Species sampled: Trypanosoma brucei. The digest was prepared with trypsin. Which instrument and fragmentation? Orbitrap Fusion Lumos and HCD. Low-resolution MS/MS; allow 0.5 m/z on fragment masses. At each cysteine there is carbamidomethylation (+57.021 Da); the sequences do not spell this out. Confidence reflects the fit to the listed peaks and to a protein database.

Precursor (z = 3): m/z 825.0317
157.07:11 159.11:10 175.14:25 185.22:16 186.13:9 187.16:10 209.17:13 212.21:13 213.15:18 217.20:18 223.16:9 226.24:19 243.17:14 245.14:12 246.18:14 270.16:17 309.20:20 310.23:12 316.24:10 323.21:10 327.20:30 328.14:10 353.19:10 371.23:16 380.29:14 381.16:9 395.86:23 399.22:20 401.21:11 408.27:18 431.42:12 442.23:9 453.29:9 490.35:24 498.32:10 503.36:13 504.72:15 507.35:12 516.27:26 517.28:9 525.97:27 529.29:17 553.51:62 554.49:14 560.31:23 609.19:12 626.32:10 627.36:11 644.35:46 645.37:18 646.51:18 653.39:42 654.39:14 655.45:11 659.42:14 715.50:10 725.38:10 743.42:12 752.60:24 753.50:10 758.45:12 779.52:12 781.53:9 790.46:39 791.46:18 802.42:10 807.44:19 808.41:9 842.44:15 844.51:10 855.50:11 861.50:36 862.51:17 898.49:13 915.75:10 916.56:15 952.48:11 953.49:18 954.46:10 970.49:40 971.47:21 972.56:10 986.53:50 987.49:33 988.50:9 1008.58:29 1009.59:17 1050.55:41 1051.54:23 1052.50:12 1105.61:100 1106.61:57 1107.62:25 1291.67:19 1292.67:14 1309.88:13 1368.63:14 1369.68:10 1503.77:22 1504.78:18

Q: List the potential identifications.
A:
* KPTSDDPNDPDGEPFAHYWER: almost certain, 99%

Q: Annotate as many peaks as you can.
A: imm(W) 159.11; y1 175.14; b2-17 209.17; b2 226.24; b3 or y4(2+) 327.20; b7(2+) 371.23; y5(2+) 395.86; y6(2+) or y10(3+) 431.42; y3 490.35; b5 529.29; y8(2+) 553.51; b6-18 626.32; b6-17 627.36; b6 644.35; b6 isotope 645.37; y10(2+) 646.51; y4 653.39; y4 isotope 654.39; y12(2+) 752.60; y5 790.46; y5 isotope 791.46; b16(2+) 842.44; b8 855.50; y6 861.50; y6 isotope 862.51; y15(2+) 915.75; b9-18 952.48; b9-17 953.49; b9-17 isotope 954.46; b9 970.49; b9 isotope 971.47; y7 1008.58; y7 isotope 1009.59; y8 1105.61; y8 isotope 1106.61; y10 1291.67; y10 isotope 1292.67; b13 1368.63; b13 isotope 1369.68; y12 1503.77; y12 isotope 1504.78